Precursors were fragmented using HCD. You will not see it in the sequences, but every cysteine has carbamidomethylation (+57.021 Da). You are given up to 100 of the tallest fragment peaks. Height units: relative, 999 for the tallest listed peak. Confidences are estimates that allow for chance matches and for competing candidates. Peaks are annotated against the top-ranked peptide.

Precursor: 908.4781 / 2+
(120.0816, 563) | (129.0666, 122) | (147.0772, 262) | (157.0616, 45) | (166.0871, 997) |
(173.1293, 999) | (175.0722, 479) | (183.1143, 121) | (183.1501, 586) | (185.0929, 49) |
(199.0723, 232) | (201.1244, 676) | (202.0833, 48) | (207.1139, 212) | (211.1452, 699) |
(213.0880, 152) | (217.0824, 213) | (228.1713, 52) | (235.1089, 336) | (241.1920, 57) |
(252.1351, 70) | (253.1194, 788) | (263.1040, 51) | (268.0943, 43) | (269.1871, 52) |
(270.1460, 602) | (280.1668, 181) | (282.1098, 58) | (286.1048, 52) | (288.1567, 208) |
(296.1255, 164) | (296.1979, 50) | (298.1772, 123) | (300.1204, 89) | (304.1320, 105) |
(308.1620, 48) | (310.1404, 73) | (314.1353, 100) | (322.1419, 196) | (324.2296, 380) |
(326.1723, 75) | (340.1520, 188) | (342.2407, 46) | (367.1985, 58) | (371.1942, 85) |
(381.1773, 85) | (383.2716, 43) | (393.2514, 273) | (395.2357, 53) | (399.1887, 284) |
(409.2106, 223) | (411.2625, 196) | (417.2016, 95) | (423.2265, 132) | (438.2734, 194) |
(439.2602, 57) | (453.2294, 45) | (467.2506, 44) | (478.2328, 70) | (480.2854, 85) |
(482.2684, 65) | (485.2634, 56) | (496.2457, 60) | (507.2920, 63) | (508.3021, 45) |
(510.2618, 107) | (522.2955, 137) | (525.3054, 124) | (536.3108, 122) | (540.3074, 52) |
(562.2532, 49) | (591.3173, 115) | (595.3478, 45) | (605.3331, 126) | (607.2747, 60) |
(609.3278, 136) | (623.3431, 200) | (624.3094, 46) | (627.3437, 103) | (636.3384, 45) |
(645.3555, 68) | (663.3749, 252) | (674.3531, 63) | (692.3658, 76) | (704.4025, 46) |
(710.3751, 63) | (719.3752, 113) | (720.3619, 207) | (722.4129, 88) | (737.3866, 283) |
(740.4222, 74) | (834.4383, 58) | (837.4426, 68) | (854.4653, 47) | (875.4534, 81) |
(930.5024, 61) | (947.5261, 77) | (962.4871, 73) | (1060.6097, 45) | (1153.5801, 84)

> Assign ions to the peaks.
ion	m/z
y1 +F	166.0871
y2 +S	253.1194
y3 +S	340.1520
y6 +PLL	663.3749
y8 +PD	875.4534
y9 +S	962.4871
b2 +SL	201.1244
b3 +S	288.1567
b4 +E	417.2016
b6 +PL	627.3437
b7 +L	740.4222
b8 +N	854.4653
b11 +SPD	1153.5801
y2-18	235.1089
y3-18	322.1419
b2-18	183.1143
b3-18	270.1460
b4-18	399.1887
b5-18	496.2457
b6-18	609.3278
b7-18	722.4129
b8-17	837.4426
a2	173.1293
internal SS-28	147.0772
internal SS-18	157.0616
internal SS	175.0722
internal PL-28	183.1501
internal SP	185.0929
internal SE-18	199.0723
internal NS	202.0833
internal PL	211.1452
internal PD	213.0880
internal SE	217.0824
internal SPD-18	282.1098
internal SEP-18	296.1255
internal SPD	300.1204
internal PDP	310.1404
internal SEP	314.1353
internal PLL	324.2296
internal DPL	326.1723
internal PLLS	411.2625
internal PDPL	423.2265
internal PLLN	438.2734
internal DPLL	439.2602
internal PLLNS	525.3054
internal PDPLL	536.3108
internal PDPLLS	623.3431
imm(F)	120.0816

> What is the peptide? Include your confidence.
SLSEPLLNSPDPLLSSF - confident